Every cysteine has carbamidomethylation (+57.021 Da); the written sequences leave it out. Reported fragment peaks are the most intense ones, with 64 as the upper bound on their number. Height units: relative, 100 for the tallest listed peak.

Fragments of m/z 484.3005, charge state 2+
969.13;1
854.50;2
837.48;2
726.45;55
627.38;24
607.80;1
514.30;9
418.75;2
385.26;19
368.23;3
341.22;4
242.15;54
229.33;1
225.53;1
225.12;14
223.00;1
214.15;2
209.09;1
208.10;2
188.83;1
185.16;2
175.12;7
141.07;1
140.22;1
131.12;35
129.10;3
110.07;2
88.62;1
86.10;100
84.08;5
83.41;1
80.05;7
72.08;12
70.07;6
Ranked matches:
#1 LQVIEPLR [0.99]
Mods: none
Theoretical neutral mass: 966.5862 Da
Intensity explained: 82%
Neutral mass: 966.586 Da
Fragment ions:
m/z 70.07: imm. P
m/z 72.08: imm. V
m/z 86.10: imm. L/I
m/z 175.12: y1
m/z 214.15: a2
m/z 225.12: b2-17
m/z 242.15: b2
m/z 341.22: b3
m/z 368.23: y3-17
m/z 385.26: y3
m/z 418.75: y7-18^2
m/z 514.30: y4
m/z 627.38: y5
m/z 726.45: y6
m/z 837.48: y7-17

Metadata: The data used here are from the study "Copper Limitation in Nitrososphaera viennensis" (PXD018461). organism=Nitrososphaera viennensis EN76. The proteins had been digested by trypsin. Mass spectrometer used: Q Exactive Plus. Multiply charged fragments may be listed at their singly charged m/z, since the data were charge-deconvoluted.